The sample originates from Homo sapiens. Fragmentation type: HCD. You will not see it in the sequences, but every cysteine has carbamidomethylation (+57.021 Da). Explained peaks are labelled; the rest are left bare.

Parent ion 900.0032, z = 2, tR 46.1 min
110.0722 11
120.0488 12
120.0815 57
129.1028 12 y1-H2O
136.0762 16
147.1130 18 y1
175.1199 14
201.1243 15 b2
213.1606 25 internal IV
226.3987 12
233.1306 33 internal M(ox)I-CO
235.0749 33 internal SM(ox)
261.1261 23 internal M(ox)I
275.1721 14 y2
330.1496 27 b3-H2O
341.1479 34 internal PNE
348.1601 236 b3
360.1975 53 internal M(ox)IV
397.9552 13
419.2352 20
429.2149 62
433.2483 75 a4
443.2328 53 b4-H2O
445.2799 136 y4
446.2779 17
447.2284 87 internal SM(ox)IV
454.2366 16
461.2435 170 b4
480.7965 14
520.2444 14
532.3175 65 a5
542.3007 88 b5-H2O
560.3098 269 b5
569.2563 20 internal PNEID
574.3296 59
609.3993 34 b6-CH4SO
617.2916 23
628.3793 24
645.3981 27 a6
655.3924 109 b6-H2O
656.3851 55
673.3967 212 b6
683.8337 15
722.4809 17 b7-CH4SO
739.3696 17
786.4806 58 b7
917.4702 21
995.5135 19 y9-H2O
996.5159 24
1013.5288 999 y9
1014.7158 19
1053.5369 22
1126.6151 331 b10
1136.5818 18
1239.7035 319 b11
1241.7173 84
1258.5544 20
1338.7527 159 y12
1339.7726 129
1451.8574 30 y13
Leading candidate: LSM(ox)IVLLPNEIDGLQK (confidence 0.99)
Precursor error: +0.5 ppm | Share of listed intensity explained: 82% | Backbone bonds with an ion: 11 of 15 | Stretches of unproven order: L1-S2, P8-E10, G13-L14